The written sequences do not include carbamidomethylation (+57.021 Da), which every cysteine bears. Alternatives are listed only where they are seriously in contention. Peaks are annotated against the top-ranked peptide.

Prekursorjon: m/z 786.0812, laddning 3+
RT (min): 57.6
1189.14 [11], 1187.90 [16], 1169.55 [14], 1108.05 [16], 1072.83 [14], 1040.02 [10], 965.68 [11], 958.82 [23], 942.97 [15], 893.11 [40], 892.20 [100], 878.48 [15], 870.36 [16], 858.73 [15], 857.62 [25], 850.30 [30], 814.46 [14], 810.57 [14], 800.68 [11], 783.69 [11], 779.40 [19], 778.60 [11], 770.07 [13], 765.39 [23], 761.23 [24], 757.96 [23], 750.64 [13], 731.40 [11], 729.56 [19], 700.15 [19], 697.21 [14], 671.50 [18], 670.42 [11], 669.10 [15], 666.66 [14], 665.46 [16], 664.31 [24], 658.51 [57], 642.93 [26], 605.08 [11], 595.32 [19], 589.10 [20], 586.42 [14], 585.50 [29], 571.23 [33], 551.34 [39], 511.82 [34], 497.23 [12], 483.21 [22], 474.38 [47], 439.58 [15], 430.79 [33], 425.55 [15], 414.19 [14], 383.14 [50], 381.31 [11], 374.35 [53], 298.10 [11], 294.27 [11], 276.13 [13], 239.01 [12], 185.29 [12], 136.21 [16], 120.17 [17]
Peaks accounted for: 658.51: y6; 729.56: y7 +A; 800.68: y8 +A; 857.62: y9 +G; 1072.83: y12 +GGT; 414.19: b4; 551.34: b5 +H; 276.13: b5^2; 765.39: b7 +IT; 383.14: b7^2; 878.48: b8 +I; 965.68: b9 +S; 511.82: b10^2 +G; 642.93: b12^2 +FD; 671.50: b13^2 +G; 750.64: b15^2 +GT; 814.46: b17^2 +GA; 850.30: b18^2 +A; 770.07: b16-H2O^2; 585.50: b11^2 or y13-H2O^2; 120.17: imm(F); 858.73: y9 isotope
Likeliest peptide: ARADHITISGFDGGTGAAPLTSIK
Confidence: secure
Modified residues: none; Molecular formula: C102H166N30O34; Calculated mass: 2355.2183 Da; Error: +1.5 ppm; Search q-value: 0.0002; Stretches of unproven order: A1-D4, I6-T7, F11-D12, G14-T15, P19-K24

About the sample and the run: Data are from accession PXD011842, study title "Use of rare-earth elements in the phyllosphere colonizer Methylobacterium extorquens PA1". The sample was sourced from Methylorubrum extorquens PA1. Recorded for this sample: strain: PA1; material: bacterial cells. The digestion used trypsin. How were the spectra acquired? On Orbitrap Fusion, using HCD. MS2 resolution: low (0.5 m/z tolerance).